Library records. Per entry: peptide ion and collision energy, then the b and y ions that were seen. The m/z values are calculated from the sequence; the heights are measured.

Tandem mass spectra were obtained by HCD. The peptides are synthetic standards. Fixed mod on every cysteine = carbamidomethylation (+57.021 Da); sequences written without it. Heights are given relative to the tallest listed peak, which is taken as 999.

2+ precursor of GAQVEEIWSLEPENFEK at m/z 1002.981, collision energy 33
129.066 102 b2+
147.113 70 y1+
257.124 415 b3+
276.155 50 y2+
356.193 127 b4+
423.224 75 y3+
485.235 83 b5+
537.267 179 y4+
614.278 115 b6+
666.309 30 y5+
727.362 75 b7+
763.362 999 y6+
892.405 128 y7+
913.441 24 b8+
1000.473 35 b9+
1005.489 100 y8+
1092.521 278 y9+
1278.600 355 y10+
1391.684 52 y11+
1520.727 57 y12+
1649.769 65 y13+

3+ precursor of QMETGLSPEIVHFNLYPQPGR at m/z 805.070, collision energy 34
175.119 381 y1+
232.140 44 y2+
260.106 128 b2+
329.193 332 y3+
359.188 104 y6++
389.149 181 b3+
457.252 46 y4+
546.285 43 y9++
554.305 756 y5+
614.815 231 y10++
664.349 51 y11++
717.368 383 y6+
720.891 74 y12++
830.452 199 y7+
833.939 365 y14++
877.455 297 y15++
933.997 48 y16++
944.495 563 y8+
962.507 96 y17++
1013.031 62 y18++
1077.553 97 y19++
1091.563 776 y9+
1228.622 999 y10+
1327.691 409 y11+
1440.775 74 y12+
1666.870 158 y14+

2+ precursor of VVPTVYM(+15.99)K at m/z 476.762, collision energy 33
147.113 165 y1+
199.144 344 b2+
294.148 283 y2+
377.694 999 y6++
457.212 439 y3+
556.280 333 y4+
657.328 617 y5+
754.380 719 y6+

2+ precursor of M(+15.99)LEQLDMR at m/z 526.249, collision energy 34
175.119 324 y1+
261.127 211 b2+
306.159 999 y2+
390.169 145 b3+
421.186 164 y3+
518.228 30 b4+
534.270 163 y4+
662.329 364 y5+
791.372 679 y6+
904.456 176 y7+

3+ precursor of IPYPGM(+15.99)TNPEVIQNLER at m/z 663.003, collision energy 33
175.119 378 y1+
211.144 99 b2+
304.162 141 y2+
374.207 66 b3+
386.719 31 y6++
417.246 158 y3+
471.260 19 b4+
528.282 86 b5+
531.289 475 y4+
549.301 106 y9++
659.347 753 y5+
675.317 130 b6+
772.431 999 y6+
776.365 59 b7+
871.500 947 y7+
890.408 822 b8+
1000.542 177 y8+
1097.595 384 y9+
1116.503 341 b10+
1215.571 121 b11+

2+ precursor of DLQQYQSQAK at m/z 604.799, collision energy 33
147.113 129 y1+
218.150 244 y2+
229.118 448 b2+
346.208 117 y3+
357.177 249 b3+
362.685 33 y6++
433.241 745 y4+
485.235 105 b4+
490.743 28 y8++
561.299 400 y5+
648.299 53 b5+
724.362 999 y6+
852.421 716 y7+
863.389 13 b7+
980.480 330 y8+